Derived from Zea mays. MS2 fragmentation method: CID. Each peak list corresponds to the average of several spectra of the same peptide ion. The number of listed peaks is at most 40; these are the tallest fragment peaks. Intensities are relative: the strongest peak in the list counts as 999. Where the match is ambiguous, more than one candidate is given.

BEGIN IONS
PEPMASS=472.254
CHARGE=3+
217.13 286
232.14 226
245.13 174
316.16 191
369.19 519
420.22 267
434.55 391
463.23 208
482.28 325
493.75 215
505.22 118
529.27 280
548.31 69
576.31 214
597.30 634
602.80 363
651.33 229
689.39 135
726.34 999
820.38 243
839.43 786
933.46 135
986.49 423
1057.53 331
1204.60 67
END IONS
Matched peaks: y2 = 232.14; y3 = 369.19; y4 = 482.28; y5 = 597.30; y6 = 726.34; y7 = 839.43; y7²⁺ = 420.22; y8 = 986.49; y8²⁺ = 493.75; y9 = 1057.53; y9²⁺ = 529.27; y10 = 1204.60; y10²⁺ = 602.80; y11²⁺ = 651.33; y11³⁺ = 434.55; b5 = 576.31; b8 = 933.46; a5 = 548.31; internal PF-CO = 217.13; internal PF = 245.13; internal PFA = 316.16; internal PFAF = 463.23; internal FLED = 505.22
Putative peptide: IPFAFLEDIHGR
Confidence in the match: 0.99
PTMs: none | Formula: C67H99N17O17 | Share of listed intensity explained: 95% | Bond coverage: 10 of 11 | Order not shown by the fragments: G11-R12